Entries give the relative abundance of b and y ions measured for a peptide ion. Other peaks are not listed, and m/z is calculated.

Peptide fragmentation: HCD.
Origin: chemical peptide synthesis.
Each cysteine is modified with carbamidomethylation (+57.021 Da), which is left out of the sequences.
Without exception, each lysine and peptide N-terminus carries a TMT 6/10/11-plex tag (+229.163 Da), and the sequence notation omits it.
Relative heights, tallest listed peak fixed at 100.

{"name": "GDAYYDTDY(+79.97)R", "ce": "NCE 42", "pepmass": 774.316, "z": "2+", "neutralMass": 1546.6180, "peaks": [[175.119, 27, "y1"], [287.192, 6, "b1"], [402.219, 43, "b2"], [418.149, 100, "y2"], [473.256, 21, "b3"], [533.176, 3, "y3"], [634.223, 16, "y4"], [636.319, 21, "b4"], [749.250, 2, "y5"], [799.382, 4, "b5"], [912.313, 1, "y6"], [914.409, 10, "b6"], [1130.484, 4, "b8"], [1146.414, 4, "y8"]]}

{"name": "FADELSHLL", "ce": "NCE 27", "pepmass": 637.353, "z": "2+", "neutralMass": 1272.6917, "peaks": [[245.186, 5, "y2"], [382.245, 9, "y3"], [469.277, 4, "y4"], [515.264, 100, "b7++"], [563.303, 9, "b3"], [571.806, 72, "b8++"], [582.361, 1, "y5"], [692.345, 4, "b4"], [711.404, 2, "y6"], [805.429, 6, "b5"], [892.461, 19, "b6"], [1029.520, 2, "b7"]]}

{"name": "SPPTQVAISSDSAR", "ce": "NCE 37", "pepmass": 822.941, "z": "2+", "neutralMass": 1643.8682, "peaks": [[175.119, 26, "y1"], [246.156, 4, "y2"], [317.202, 88, "b1"], [333.188, 73, "y3"], [414.255, 3, "b2"], [448.215, 4, "y4"], [535.247, 5, "y5"], [612.355, 5, "b4"], [616.318, 7, "y12++"], [622.279, 19, "y6"], [664.844, 100, "y13++"], [735.363, 14, "y7"], [740.414, 19, "b5"], [806.400, 32, "y8"], [839.482, 11, "b6"], [905.469, 19, "y9"], [910.520, 15, "b7"], [1023.604, 7, "b8"], [1033.527, 11, "y10"], [1110.636, 2, "b9"], [1134.575, 13, "y11"], [1231.628, 26, "y12"], [1312.695, 8, "b11"], [1328.680, 66, "y13"], [1399.727, 1, "b12"], [1470.764, 4, "b13"]]}